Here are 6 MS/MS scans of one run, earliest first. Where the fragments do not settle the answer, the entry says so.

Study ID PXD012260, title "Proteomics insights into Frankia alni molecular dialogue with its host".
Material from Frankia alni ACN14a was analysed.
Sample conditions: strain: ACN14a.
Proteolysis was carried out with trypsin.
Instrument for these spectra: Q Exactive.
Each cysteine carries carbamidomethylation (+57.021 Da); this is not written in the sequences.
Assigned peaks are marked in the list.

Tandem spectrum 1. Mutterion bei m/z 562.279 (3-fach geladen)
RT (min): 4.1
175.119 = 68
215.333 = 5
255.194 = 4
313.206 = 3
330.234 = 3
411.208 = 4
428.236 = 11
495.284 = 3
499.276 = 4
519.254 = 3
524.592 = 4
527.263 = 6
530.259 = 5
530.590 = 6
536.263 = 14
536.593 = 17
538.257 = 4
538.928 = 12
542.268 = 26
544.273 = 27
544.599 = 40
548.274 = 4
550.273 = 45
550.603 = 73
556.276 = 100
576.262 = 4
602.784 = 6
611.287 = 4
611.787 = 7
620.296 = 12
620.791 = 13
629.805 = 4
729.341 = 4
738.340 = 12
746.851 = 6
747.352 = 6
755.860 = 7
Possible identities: unassigned
Neutral mass: 1683.815 Da

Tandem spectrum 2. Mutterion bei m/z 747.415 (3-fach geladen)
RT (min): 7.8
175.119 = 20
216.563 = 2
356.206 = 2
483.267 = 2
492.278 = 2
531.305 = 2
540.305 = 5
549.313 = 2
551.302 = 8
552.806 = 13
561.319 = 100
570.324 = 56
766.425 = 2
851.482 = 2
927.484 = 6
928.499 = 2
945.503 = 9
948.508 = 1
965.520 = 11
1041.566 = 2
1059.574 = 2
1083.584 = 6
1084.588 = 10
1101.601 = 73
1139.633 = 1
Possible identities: unassigned
Neutral mass: 2239.223 Da

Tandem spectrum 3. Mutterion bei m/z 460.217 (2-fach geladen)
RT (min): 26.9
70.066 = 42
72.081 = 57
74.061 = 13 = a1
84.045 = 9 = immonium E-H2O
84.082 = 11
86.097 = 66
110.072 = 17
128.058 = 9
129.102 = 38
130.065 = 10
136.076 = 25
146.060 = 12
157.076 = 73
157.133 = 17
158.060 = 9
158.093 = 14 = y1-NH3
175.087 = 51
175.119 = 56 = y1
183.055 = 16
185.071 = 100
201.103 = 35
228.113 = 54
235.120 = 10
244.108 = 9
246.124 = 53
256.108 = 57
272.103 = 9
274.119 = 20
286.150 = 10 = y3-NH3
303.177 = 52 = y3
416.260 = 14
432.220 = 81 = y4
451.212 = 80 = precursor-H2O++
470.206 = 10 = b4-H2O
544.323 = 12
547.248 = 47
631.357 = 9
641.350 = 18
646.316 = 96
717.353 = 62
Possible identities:
* TWAEEAGR, uncertain
Neutral mass: 918.419 Da

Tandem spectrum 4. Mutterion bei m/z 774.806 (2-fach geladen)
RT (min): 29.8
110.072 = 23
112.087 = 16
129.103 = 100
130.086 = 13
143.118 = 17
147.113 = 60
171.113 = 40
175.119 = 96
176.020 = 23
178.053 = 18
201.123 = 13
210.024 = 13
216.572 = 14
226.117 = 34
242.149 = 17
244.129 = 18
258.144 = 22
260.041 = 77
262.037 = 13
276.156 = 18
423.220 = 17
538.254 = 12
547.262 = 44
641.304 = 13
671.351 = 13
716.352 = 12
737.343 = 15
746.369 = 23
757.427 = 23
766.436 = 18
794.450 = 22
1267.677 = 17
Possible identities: unassigned
Neutral mass: 1547.597 Da

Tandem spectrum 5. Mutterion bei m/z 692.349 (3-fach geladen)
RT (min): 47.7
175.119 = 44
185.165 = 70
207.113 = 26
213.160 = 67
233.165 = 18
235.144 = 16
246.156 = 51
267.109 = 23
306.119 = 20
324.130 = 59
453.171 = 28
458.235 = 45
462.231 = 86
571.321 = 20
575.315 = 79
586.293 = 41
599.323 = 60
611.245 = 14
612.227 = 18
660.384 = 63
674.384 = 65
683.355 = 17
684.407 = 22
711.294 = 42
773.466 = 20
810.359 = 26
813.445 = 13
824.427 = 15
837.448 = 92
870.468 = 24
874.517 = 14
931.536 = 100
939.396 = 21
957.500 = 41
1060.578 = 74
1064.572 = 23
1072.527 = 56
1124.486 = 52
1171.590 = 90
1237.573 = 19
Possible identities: none found
Neutral mass: 2074.025 Da

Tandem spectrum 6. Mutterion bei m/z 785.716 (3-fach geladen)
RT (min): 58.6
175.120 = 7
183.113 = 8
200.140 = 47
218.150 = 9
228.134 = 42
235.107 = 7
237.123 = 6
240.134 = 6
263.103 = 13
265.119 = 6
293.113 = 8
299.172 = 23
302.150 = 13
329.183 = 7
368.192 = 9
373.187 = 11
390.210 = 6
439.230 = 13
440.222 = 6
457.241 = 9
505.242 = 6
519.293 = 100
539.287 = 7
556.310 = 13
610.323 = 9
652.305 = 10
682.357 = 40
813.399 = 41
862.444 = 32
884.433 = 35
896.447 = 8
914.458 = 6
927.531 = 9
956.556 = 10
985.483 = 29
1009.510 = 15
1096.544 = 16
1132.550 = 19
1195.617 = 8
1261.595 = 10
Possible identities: unidentified
Neutral mass: 2354.126 Da